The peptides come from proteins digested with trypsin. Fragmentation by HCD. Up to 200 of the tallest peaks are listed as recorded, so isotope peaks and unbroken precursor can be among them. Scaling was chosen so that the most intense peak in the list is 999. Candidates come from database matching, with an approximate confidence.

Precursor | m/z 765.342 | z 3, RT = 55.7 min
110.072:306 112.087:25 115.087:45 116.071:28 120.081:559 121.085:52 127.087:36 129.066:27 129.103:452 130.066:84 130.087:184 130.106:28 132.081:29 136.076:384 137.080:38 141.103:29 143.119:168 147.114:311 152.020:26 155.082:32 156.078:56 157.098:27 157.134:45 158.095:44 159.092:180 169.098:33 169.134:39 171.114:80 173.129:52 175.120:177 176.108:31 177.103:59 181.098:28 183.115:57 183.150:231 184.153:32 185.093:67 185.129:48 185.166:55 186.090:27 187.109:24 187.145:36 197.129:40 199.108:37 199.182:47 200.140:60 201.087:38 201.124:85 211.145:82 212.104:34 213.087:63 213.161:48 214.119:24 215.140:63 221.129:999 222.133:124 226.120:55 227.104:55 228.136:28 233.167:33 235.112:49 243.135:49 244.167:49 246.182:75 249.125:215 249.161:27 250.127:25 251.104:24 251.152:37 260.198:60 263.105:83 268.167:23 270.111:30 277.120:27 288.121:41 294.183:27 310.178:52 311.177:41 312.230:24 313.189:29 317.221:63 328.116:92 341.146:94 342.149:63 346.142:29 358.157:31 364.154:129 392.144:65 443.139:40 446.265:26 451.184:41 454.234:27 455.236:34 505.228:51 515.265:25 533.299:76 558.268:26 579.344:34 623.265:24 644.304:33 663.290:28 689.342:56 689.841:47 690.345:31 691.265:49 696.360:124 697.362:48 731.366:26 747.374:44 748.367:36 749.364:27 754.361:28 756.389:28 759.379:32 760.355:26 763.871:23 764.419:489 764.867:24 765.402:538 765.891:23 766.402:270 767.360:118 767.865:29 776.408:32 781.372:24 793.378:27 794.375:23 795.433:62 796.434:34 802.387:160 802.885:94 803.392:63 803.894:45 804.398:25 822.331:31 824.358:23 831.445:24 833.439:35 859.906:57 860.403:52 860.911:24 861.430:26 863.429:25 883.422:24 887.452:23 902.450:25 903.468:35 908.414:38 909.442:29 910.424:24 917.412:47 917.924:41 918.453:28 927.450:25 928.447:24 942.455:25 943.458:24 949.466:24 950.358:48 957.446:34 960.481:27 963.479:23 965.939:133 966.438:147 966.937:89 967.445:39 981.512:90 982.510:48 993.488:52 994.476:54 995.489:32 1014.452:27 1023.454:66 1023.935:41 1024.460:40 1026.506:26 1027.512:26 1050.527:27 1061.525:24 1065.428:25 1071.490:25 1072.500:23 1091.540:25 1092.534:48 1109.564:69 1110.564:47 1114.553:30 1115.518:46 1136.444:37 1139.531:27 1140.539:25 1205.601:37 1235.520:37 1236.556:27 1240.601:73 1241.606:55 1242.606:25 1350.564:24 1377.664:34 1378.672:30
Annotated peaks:
  221.129 a2
  120.081 immonium F
  129.103 y1-18
  136.076 immonium Y
  147.114 y1
  110.072 immonium H
  249.125 b2
  130.087 y1-17
  159.092 immonium W
  143.119 AV-28 internal
  802.387 y13(2+)
  966.438 y16(2+) isotope
  965.939 y16(2+)
  364.154 b3
  222.133 a2 isotope
  696.360 y6
  802.885 y13(2+) isotope
  328.116 DPD internal
  981.512 y8
  966.937 y16(2+) 2nd isotope
  263.105 FD internal
  171.114 AV internal
  533.299 y5
  246.182 y2
  1240.601 y10
  1109.564 y9
  185.093 DP-28 internal
  1023.454 y17(2+)
  317.221 y3
  213.087 DP internal
  803.392 y13(2+) 2nd isotope
  795.433 y7
  859.906 y14(2+)
  689.342 y11(2+)
  227.104 PE internal
  1241.606 y10 isotope
  860.403 y14(2+) isotope
  121.085 immonium F isotope
  691.265 b6
  697.362 y6 isotope
  982.510 y8 isotope
  1092.534 y9-17
  1110.564 y9 isotope
  917.412 y15(2+)
  689.841 y11(2+) isotope
  803.894 y13(2+) 3rd isotope
  288.121 SEA internal
  451.184 YSEA internal
  967.445 y16(2+) 3rd isotope
  201.087 EA internal
  908.414 y15-18(2+)
  137.080 immonium Y isotope
  199.108 PE-28 internal
  1377.664 y11
  796.434 y7 isotope
  690.345 y11(2+) 2nd isotope
  1378.672 y11 isotope
  270.111 SEA-18 internal
  346.142 b3-18
  130.106 y1-18 isotope
  793.378 y13-18(2+)
  1014.452 y17-18(2+)
  446.265 y4
  1242.606 y10 2nd isotope
  250.127 b2 isotope
  1091.540 y9-18
  251.104 YS internal
  623.265 PEHMQ internal
  860.911 y14(2+) 2nd isotope
Likeliest peptide: TFDPDDPEHMQWVYSEAVK, secure, 99%
PTMs: none
Chemical formula: C103H144N24O34S
Share of listed intensity explained: 53%
Bond coverage: 16 of 18
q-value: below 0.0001
Precursor neutral mass: 2293.004 Da
Stretches of unproven order: T1-F2, P7-E8